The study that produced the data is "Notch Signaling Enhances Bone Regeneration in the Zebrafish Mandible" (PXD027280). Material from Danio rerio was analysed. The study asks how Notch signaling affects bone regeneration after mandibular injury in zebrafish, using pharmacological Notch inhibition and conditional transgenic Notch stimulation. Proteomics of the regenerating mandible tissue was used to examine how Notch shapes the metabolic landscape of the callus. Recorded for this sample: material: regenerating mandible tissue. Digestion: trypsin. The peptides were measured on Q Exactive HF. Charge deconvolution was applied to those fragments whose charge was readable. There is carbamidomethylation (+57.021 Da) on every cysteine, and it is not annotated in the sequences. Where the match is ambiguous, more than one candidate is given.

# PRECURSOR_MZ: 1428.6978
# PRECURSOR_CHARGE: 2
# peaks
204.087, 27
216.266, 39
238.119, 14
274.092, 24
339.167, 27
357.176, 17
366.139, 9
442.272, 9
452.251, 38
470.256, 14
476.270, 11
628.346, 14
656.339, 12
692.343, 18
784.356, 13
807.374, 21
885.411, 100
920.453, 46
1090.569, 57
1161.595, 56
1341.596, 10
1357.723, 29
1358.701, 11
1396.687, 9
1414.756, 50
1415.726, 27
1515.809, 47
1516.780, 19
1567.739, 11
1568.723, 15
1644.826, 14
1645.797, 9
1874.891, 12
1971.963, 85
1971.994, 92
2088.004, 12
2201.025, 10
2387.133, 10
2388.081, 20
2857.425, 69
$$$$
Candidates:
1) TPASIWNDPTEETGPVAGILDTDSLEK: 99%
Elemental formula: C124H194N30O47
Error: +3.4 ppm
Share of listed intensity explained: 62%
Bond coverage: 15 of 26
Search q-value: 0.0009
Source protein: Plectin isoform X1 (plecb, A0A8M9PDC8)
Organism: Danio rerio
What each peak is: 339.167: b4-18, 357.176: b4, 452.251: b5-18, 470.256: b5, 476.270: y4, 628.346: a6, 656.339: b6, 692.343: y6, 807.374: y7, 885.411: b8, 920.453: y8, 1090.569: y10, 1161.595: y11, 1341.596: b12, 1357.723: y13, 1414.756: y14, 1515.809: y15, 1644.826: y16, 1874.891: y18, 1971.963: y19, 2201.025: y21, 2387.133: y22